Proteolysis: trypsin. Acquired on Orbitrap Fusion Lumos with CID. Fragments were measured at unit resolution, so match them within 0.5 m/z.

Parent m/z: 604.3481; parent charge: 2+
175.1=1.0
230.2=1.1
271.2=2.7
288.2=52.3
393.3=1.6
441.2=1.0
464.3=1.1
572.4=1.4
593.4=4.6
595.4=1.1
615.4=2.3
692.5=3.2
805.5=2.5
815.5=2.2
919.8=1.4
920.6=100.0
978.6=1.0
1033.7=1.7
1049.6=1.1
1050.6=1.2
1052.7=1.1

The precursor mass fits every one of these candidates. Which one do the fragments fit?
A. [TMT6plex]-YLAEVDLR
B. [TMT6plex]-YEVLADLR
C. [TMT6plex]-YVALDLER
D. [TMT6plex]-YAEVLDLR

D

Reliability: near certain, 99%
Interpreted peaks:
271.2	y2-NH3
288.2	y2
393.3	b1
464.3	b2
593.4	b3
615.4	y5
692.5	b4
805.5	b5
815.5	y7
920.6	b6
1033.7	b7